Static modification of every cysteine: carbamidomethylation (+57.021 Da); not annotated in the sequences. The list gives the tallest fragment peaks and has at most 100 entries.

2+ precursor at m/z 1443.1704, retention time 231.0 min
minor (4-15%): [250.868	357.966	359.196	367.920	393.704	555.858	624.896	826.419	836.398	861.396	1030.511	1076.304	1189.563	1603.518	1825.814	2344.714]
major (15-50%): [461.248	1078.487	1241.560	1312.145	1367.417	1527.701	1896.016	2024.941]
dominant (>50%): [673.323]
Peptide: LAGNYDQVAQEAVDAVYNQYPN[+0.9840]GATGR - low
Precursor neutral mass: 2884.326 Da
Ion assignments: 673.323 [y(7)+]; 461.248 [y(5)+]; 1241.560 [y(11)+]; 2024.941 [y(19)+]; 1078.487 [y(10)+]; 1527.701 [b(15)-H2O+]; 1825.814 [y(17)+]; 1189.563 [b(11)+]; 836.398 [y(8)+]; 861.396 [b(8)+]

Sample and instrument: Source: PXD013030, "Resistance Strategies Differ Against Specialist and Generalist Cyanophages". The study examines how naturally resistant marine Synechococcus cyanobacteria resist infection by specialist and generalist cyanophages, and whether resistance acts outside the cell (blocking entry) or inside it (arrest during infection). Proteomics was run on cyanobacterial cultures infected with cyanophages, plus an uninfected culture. The sample: organism: Synechococcus; treatment: cyanophage infection. The digesting enzyme was trypsin. Spectra were acquired by HCD fragmentation; the instrument was Q Exactive.